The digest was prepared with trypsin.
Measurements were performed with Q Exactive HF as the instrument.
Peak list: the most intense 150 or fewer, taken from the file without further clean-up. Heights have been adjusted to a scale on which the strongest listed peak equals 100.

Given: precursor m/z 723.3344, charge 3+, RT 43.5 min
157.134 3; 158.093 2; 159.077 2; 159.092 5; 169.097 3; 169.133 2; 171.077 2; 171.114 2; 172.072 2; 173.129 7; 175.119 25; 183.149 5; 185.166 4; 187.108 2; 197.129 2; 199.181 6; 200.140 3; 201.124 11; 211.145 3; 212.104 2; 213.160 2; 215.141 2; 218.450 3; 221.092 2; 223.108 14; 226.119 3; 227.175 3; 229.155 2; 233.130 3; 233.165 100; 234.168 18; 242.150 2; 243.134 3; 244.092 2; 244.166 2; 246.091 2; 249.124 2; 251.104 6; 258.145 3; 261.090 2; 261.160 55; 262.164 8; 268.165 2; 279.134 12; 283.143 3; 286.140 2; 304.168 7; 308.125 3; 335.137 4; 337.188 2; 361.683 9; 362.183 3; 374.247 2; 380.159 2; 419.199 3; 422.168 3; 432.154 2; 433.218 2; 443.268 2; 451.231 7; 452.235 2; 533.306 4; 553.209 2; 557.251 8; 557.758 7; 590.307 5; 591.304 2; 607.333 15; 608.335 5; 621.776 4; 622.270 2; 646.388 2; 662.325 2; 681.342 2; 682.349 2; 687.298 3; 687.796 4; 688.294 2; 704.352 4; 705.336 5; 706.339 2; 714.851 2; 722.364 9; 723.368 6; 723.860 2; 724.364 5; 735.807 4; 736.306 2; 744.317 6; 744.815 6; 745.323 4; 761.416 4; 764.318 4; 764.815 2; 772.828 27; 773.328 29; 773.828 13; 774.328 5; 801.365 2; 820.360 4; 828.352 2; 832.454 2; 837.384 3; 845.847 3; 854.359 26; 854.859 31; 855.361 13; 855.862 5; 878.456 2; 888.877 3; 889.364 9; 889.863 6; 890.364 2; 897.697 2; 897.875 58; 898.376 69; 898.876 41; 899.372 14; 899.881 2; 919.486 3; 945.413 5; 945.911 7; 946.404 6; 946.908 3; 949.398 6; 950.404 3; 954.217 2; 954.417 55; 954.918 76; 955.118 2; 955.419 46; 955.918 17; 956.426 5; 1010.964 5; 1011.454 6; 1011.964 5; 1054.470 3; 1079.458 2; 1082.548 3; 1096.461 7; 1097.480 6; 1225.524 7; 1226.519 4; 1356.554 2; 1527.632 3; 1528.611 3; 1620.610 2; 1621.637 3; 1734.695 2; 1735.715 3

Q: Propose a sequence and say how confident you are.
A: {"FLLSYGNMEFEDDRFER": 0.99}

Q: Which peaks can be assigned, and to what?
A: y1 175.12, y3 451.23, y3^2 226.12, y4 607.33, y4^2 304.17, y5^2 361.68, y6 837.38, y6^2 419.20, y8^2 557.25, y9^2 621.78, y10^2 687.30, y11^2 744.32, y12^2 772.83, y13^2 854.36, y14^2 897.88, y15^2 954.42, y16^2 1010.96, b2 261.16, b3 374.25, y1-NH3 158.09, y3-H2O 433.22, y4-NH3 590.31, y5-H2O 704.35, y5-NH3 705.34, y6-NH3 820.36, y7-NH3 949.40, y9-NH3 1225.52, y10-NH3 1356.55, y11-NH3^2 735.81, y12-NH3 1527.63, y12-NH3^2 764.32, y13-NH3^2 845.85, y14-H2O^2 888.88, y14-NH3^2 889.36, y15-H2O^2 945.41, y15-NH3^2 945.91, b4-H2O 443.27, a2 233.17, int GN 172.07, int LS-CO 173.13, int LL-CO 199.18, int LS 201.12, int YG 221.09, int SY-CO 223.11, int LL 227.18, int NM 246.09, int SY 251.10, int ME 261.09, int SYG 308.13, int YGN 335.14, int SYGN 422.17, int GNME 432.15, a2 iso1 234.17, b2 iso1 262.16, y5^2 iso1 362.18, y3 iso1 452.24, y4 iso1 608.34, y10^2 iso1 687.80, y10^2 iso2 688.29, y5-NH3 iso1 706.34, y11-NH3^2 iso1 736.31, y11^2 iso1 744.82, y11^2 iso2 745.32, y12-NH3^2 iso1 764.82, y12^2 iso1 773.33, y12^2 iso2 773.83, y12^2 iso3 774.33, y13^2 iso1 854.86, y13^2 iso2 855.36, y13^2 iso3 855.86, y14-NH3^2 iso1 889.86, y14-NH3^2 iso2 890.36, y14^2 iso1 898.38, y14^2 iso2 898.88, y14^2 iso3 899.37, y7-NH3 iso1 950.40, y15^2 iso1 954.92, y15^2 iso2 955.42, y15^2 iso3 955.92, y9-NH3 iso1 1226.52

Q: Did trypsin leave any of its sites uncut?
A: Number missed: 1, directly after R14.